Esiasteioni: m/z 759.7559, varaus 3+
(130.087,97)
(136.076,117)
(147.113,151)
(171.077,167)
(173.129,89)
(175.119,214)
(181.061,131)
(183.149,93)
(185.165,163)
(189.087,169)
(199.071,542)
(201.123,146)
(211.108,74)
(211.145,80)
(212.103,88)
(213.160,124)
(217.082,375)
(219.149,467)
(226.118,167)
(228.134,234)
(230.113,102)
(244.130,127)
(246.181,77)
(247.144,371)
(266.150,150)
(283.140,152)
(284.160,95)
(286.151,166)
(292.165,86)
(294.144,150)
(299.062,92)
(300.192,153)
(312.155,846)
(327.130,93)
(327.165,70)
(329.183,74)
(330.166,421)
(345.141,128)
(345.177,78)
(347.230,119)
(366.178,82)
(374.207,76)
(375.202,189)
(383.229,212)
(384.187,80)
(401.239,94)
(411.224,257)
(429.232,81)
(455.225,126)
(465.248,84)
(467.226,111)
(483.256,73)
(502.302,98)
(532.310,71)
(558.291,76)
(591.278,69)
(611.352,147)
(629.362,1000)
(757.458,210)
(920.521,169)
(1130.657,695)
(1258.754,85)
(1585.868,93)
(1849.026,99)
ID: ESLVFVQTDKPIYKPGQTVK
Chance of being right: 0.99
Modified residues: none
Error: +1.9 ppm
Bonds covered: 12 of 19
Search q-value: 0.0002
From protein: Alpha-2-macroglobulin (A2M, F6RI47)
Residues: 126-145
Organism: Equus caballus
Neutral mass: 2276.246 Da
Peak labels:
130.087: y1-NH3
136.076: imm Y
147.113: y1
173.129: int(SL-CO)
183.149: int(PI-CO)
185.165: int(LV-CO)
189.087: a2
199.071: b2-H2O
201.123: int(SL)
211.145: int(PI)
212.103: int(QT-H2O)
213.160: int(LV)
217.082: b2
219.149: int(VF-CO)
228.134: int(VQ)
230.113: int(QT)
244.130: int(DK)
246.181: y2
247.144: int(VF)
283.140: int(PGQ)
292.165: int(YK)
300.192: int(SLV)
312.155: b3-H2O
327.130: int(QTD-H2O)
327.165: int(TDK-H2O)
329.183: int(VQT)
330.166: b3
345.141: int(QTD)
345.177: int(TDK)
347.230: y3
374.207: int(PIY)
375.202: int(FVQ)
384.187: int(PGQT)
401.239: a4
411.224: b4-H2O
429.232: b4
483.256: int(PGQTV)
502.302: int(KPIY)
532.310: y5
558.291: b5-H2O
611.352: y6-H2O
629.362: y6
757.458: y7
920.521: y8
1130.657: y10
1258.754: y11
1585.868: y14-NH3
1849.026: y16

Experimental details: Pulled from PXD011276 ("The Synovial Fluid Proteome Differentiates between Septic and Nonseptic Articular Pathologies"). Taxonomy: Equus caballus. Recorded for this sample: material: synovial fluid; health: osteoarthritis; extract: ProteoMiner low-abundance protein enrichment, on-bead tryptic digest. Cleavage enzyme: trypsin. Instrument: Q Exactive.